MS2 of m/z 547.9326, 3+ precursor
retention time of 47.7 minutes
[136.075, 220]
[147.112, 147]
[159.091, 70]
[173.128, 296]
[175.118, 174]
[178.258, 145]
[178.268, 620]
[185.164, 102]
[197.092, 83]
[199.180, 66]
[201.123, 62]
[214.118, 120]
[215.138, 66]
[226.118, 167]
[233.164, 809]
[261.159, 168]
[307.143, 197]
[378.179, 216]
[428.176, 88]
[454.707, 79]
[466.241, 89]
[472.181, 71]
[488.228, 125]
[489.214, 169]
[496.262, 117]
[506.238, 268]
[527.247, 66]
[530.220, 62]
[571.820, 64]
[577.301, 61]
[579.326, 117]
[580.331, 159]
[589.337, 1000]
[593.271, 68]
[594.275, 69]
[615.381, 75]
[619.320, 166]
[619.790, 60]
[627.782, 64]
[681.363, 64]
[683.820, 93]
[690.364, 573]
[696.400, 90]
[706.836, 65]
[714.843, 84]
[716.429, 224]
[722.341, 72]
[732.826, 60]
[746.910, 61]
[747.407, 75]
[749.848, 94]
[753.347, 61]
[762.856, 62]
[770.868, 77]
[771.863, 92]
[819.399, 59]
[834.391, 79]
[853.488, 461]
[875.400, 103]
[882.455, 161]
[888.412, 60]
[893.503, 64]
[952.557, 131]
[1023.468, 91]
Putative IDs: not identified
Neutral mass: 1640.776 Da

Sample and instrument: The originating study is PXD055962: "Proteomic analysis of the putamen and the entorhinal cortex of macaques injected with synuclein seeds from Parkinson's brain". The digesting enzyme was trypsin. Precursors were fragmented using HCD; instrument: Orbitrap Fusion Lumos.